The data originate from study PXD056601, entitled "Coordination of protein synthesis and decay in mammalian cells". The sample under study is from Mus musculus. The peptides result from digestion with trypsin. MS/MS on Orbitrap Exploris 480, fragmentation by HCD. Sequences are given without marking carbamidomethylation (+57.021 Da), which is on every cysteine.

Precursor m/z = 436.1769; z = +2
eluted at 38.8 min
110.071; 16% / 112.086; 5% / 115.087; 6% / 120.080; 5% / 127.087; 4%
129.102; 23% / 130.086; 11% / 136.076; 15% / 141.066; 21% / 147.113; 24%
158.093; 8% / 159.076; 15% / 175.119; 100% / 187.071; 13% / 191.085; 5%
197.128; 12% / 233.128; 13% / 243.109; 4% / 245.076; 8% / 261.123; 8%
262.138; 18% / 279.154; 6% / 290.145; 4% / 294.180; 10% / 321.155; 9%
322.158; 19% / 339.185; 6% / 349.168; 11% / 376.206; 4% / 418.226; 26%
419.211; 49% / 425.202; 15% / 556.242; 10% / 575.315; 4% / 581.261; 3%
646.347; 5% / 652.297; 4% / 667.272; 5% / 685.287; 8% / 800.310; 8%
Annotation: 147.113 [y1]; 262.138 [y2]; 425.202 [y3]; 556.242 [y4]; 685.287 [y5]; 800.310 [y6]; 187.071 [b2]; 129.102 [y1-H2O]; 130.086 [y1-NH3]; 667.272 [y5-H2O]; 159.076 [a2]; 136.076 [Y immonium]
Match: ADEMYDK (confidence 99%)
Modified residues: none | Formula: C36H54N8O15S | Precursor error: -4.2 ppm | Backbone bonds with an ion: 6 of 6 | Neutral mass: 870.339 Da